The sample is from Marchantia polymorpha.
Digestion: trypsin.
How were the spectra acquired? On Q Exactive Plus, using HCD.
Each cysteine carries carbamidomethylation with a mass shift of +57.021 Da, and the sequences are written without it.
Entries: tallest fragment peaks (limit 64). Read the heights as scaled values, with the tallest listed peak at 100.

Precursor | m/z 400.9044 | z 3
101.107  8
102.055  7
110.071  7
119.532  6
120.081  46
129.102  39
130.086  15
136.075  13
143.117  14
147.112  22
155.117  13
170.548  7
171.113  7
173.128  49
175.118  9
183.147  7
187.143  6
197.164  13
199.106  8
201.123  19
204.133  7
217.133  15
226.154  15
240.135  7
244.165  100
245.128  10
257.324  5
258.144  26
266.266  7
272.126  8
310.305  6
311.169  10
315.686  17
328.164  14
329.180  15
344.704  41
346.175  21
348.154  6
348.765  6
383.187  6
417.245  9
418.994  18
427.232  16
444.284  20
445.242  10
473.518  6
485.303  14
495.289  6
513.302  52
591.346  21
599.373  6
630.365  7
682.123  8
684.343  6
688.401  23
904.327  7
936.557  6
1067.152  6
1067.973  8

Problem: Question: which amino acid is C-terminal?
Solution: It is lysine (K).

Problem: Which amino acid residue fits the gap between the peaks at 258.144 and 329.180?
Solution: Difference 71.036, in line with alanine (A) (residue mass 71.037).

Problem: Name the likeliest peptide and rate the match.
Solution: KEAAIPFTVPK, high, 99%

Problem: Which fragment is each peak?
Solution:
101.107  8 a1
102.055  7 Imm-E
110.071  7 ?
119.532  6 ?
120.081  46 Imm-F
129.102  39 y1-H2O
130.086  15 y1-NH3
136.075  13 ?
143.117  14 ?
147.112  22 y1
155.117  13 ?
170.548  7 ?
171.113  7 ?
173.128  49 int. TV-CO
175.118  9 ?
183.147  7 ?
187.143  6 ?
197.164  13 ?
199.106  8 ?
201.123  19 int. TV
204.133  7 ?
217.133  15 int. PF-CO
226.154  15 y2-H2O
240.135  7 b2-H2O
244.165  100 y2
245.128  10 int. PF
257.324  5 ?
258.144  26 b2
266.266  7 ?
272.126  8 ?
310.305  6 ?
311.169  10 b3-H2O
315.686  17 ?
328.164  14 int. PFT-H2O
329.180  15 b3
344.704  41 y6++
346.175  21 int. PFT
348.154  6 ?
348.765  6 ?
383.187  6 ?
417.245  9 ?
418.994  18 ?
427.232  16 ?
444.284  20 y4
445.242  10 int. PFTV
473.518  6 ?
485.303  14 a5
495.289  6 b5-H2O
513.302  52 b5
591.346  21 y5
599.373  6 ?
630.365  7 ?
682.123  8 ?
684.343  6 ?
688.401  23 y6
904.327  7 ?
936.557  6 ?
1067.152  6 ?
1067.973  8 ?

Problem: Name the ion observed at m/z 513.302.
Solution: The ion observed at m/z 513.302 is b5. It represents the first 5 residues (KEAAI), charge 1+.